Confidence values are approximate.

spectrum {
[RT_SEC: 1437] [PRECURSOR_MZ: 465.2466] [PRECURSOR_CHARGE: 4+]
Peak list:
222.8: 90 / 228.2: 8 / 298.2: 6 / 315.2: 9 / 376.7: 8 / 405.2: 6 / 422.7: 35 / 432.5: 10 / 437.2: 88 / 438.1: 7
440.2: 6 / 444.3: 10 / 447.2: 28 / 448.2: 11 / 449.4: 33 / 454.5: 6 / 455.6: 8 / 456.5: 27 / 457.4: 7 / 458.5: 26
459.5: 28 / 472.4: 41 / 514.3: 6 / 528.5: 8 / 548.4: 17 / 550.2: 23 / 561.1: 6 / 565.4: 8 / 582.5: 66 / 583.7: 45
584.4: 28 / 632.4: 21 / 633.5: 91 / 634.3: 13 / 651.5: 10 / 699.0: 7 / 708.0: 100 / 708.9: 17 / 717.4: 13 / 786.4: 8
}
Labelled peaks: 444.3 = y3+; 222.8 = y3++; 315.2 = y8+++; 565.4 = y9++; 582.5 = y14+++; 458.5 = b7++; 708.0 = b12++; 449.4 = b7-H2O++; 699.0 = b12-H2O++; 472.4 = y8++ or b4+; 550.2 = b9++ or y13+++
Rank 1: LPM(ox)NKEWPSSLDLRR, probability 80%

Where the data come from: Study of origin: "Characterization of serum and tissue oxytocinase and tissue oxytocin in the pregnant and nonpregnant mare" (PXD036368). Species: Equus caballus. The sample was digested using trypsin. The measurements were made on Orbitrap Fusion. Fragment m/z values are accurate only to about 0.5.